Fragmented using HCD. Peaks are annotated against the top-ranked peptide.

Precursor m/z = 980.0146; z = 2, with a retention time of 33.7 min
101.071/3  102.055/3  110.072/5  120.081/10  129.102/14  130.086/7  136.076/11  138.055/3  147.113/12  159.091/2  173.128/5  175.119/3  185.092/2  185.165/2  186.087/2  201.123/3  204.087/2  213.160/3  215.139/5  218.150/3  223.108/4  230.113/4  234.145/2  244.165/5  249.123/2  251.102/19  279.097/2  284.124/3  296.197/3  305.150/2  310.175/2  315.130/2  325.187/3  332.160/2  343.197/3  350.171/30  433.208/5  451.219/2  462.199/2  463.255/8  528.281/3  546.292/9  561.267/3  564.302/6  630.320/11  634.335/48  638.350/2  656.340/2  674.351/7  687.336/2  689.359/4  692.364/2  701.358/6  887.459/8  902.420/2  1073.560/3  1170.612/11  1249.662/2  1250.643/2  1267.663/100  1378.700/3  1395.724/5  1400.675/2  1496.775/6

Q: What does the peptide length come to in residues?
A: Residue count: 19.

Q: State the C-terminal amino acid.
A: R = arginine.

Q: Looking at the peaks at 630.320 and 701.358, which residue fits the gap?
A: The residue matching the gap of 71.038 is alanine (A), residue mass 71.037.

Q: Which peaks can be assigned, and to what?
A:
101.071: Q immonium
136.076: Y immonium
175.119: y1
185.092: PS internal
185.165: VL-CO internal
213.160: VL internal
215.139: LT internal
223.108: a2
230.113: TQ internal
251.102: b2
284.124: PGQ[Deamidated] internal
325.187: VAPG internal
332.160: b3-H2O
343.197: LTQ internal
350.171: b3
463.255: b4
528.281: y11-H2O++
546.292: b5-H2O
564.302: b5
630.320: y6
634.335: y13++
674.351: b6-H2O
689.359: y14-H2O++
692.364: b6
701.358: y7
887.459: y9
1073.560: y11
1170.612: y12
1249.662: y13-H2O
1250.643: y13-NH3
1267.663: y13
1378.700: y14-NH3
1395.724: y14
1496.775: y15

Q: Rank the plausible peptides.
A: SYVLTQPPSVSVAPGQ[Deamidated]TAR
Est. probability: 0.99

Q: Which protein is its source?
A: Immunoglobulin lambda variable 3-21 (IGLV3-21, P80748), residues 20 to 38.

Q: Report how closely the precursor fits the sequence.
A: Theoretical m/z 980.0127; mass error +1.9 ppm.